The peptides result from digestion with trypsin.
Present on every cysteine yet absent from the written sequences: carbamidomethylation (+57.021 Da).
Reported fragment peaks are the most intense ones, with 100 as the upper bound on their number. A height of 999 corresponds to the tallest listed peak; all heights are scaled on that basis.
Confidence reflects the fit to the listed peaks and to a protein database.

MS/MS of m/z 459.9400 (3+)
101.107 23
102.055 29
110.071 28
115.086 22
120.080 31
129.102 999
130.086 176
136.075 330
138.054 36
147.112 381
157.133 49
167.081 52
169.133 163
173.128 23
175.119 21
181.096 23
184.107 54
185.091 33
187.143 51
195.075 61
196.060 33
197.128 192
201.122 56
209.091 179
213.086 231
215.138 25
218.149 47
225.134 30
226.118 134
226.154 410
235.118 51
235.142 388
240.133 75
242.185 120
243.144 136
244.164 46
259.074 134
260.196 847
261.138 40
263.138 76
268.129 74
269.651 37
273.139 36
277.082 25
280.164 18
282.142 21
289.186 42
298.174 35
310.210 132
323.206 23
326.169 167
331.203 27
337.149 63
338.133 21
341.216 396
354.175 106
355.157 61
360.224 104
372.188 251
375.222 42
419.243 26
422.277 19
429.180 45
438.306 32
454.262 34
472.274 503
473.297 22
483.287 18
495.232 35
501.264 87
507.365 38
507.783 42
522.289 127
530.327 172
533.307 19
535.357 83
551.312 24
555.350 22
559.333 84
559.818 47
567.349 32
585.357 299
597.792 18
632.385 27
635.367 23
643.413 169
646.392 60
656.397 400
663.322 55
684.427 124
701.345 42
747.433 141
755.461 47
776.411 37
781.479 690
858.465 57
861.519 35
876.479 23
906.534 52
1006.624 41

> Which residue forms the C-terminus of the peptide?
It is lysine (K).

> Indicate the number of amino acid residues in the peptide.
12 residues.

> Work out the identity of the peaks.
- y1 +K, 147.112
- y2 +L, 260.196
- y3 +D, 375.222
- y4 +P, 472.274
- y5 +L, 585.357
- y6 +V, 684.427
- y7 +P, 781.479
- y9 +PK, 1006.624
- y11 2+ +KE, 632.385
- b2 +NK, 243.144
- b3 +E, 372.188
- b8, 906.534
- y1-H2O, 129.102
- y1-NH3, 130.086
- y2-H2O, 242.185
- y5-H2O, 567.349
- y10-H2O 2+, 559.333
- b2-H2O, 225.134
- b2-NH3, 226.118
- b3-H2O, 354.175
- b3-NH3, 355.157
- parent-NH3 3+, 454.262
- internal-PVL, 310.210
- internal-PKP, 323.206
- internal-LPD, 326.169
- internal-PKPV, 422.277
- internal-KPVL, 438.306
- internal-KEPK, 483.287
- internal-PVLPD, 522.289
- internal-PKPVL, 535.357
- K immonium, 101.107
- E immonium, 102.055

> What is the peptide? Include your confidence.
NKEPKPVLPDLK
Est. probability: 99%

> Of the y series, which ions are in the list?
y1, y2, y3, y4, y5, y6, y7, y9 and y11.